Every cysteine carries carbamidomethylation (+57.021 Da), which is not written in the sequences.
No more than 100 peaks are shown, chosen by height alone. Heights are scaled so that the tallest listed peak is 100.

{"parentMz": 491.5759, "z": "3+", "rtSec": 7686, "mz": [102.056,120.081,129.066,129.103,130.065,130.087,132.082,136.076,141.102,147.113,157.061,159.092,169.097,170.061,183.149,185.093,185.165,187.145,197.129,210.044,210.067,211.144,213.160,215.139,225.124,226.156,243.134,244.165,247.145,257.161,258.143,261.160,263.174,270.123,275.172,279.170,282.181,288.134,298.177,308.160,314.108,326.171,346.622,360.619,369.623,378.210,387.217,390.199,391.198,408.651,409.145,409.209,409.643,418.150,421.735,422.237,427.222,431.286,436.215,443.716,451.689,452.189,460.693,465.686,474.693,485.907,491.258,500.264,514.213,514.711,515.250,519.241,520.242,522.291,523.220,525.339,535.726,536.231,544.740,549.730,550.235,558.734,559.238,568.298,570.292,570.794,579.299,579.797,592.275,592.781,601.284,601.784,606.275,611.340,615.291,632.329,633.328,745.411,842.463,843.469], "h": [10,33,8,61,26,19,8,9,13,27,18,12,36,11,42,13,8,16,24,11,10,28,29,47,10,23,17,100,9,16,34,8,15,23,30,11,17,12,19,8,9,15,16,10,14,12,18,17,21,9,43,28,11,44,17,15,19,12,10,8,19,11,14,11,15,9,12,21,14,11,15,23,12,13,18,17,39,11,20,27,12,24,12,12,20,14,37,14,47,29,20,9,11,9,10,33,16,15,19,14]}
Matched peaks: none made
Best match: unknown
Precursor neutral mass: 1471.706 Da

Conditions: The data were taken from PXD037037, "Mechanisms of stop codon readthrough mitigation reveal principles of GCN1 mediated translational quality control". The study's record names Caenorhabditis elegans and Homo sapiens. Digestion enzyme: trypsin. Peptides were fragmented with HCD and the spectra were recorded on Q Exactive HF.